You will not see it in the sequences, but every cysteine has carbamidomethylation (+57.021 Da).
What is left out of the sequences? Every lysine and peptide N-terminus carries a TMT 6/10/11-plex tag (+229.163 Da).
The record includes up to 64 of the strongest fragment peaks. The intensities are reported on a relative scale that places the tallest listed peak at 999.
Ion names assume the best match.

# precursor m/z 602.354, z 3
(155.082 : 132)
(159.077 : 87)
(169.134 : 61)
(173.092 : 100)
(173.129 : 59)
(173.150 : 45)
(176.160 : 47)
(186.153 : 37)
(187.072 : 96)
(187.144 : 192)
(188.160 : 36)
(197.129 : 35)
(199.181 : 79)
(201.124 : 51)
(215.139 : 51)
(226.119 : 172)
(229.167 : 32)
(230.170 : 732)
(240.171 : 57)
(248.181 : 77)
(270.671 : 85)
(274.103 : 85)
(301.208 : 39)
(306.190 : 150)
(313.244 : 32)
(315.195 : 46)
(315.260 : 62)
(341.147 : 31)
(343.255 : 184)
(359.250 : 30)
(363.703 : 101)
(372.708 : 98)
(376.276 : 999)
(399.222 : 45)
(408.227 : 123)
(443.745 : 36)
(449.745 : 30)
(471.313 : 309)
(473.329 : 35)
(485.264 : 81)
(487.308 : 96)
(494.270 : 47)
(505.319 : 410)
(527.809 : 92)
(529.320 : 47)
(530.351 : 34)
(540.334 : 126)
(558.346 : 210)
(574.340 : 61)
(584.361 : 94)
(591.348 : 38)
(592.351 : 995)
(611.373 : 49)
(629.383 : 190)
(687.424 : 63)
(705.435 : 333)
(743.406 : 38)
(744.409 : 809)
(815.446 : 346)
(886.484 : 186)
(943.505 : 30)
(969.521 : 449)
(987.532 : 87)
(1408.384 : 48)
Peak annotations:
y1 376.28
y2 505.32
y3 592.35
y4 705.44
b1 343.26
b2 471.31
b3 558.35
b4 629.38
b5 744.41
b6 815.45
b7 886.48
b8 987.53
y1-NH3 359.25
y2-H2O 487.31
y3-H2O 574.34
y4-H2O 687.42
b3-H2O 540.33
b4-H2O 611.37
b8-H2O 969.52
a1 315.26
a3 530.35
int(AT-H2O) 155.08
int(SA) 159.08
int(AT) 173.09
int(LS-CO) 173.13
int(AD) 187.07
int(TI-CO) 187.14
int(TI-H2O) 197.13
int(LS) 201.12
int(TI) 215.14
int(SAD) 274.10
cleaved tag 230.17
Best candidate: LQSADAATILSEK, probability 99%
Modified residues: only the fixed ones
Calculated monoisotopic mass: 1804.0348 Da
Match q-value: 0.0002
From protein: Photosystem II Psb31 protein domain-containing protein (EHUX00137_LOCUS14896, A0A7S3S662)
Position in protein: 84-96

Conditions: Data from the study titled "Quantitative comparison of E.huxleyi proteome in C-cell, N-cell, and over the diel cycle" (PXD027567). Taxon: Emiliania huxleyi. Protein cleavage by trypsin. Instrument used: Q Exactive HF. Fragmentation used: HCD.